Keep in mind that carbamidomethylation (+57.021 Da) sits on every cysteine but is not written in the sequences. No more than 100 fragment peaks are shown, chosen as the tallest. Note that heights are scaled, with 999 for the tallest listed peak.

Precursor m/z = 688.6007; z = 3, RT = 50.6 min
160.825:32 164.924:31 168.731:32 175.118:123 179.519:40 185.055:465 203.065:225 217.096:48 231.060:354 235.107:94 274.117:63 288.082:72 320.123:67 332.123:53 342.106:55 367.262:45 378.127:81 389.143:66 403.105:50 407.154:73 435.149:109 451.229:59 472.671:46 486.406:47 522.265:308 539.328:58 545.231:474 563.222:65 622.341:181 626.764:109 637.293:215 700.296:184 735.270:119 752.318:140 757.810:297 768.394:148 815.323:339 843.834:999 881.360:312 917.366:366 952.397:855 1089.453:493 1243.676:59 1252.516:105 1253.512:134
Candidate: DDFGDDFYHAEDDAFER
Estimated confidence: near certain
Chemical formula: C90H114N22O35; Theoretical neutral mass: 2062.7817 Da; Error: -0.7 ppm; From protein: LGFP repeat protein (MSMEG_2739, A0QVY4); Species: Mycolicibacterium smegmatis; Neutral mass: 2062.780 Da; Residues the ladder does not order: F15-E16
Fragment ions: 175.118 (y1), 203.065 (a2), 231.060 (b2), 288.082 (internal GDD), 320.123 (internal DFG), 378.127 (b3), 407.154 (a4), 435.149 (b4), 451.229 (y3), 522.265 (y4), 545.231 (y9++), 563.222 (internal DFYH), 626.764 (y10++), 637.293 (y5), 700.296 (y11++), 752.318 (y6), 757.810 (y12++), 815.323 (y13++), 843.834 (y14++), 881.360 (y7), 917.366 (y15++), 952.397 (y8), 1089.453 (y9), 1252.516 (y10), 1253.512 (y10 iso1)

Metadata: Species: Mycolicibacterium smegmatis. Protein digestion was performed with trypsin. MS instrument: Orbitrap Fusion Lumos | fragmentation: HCD.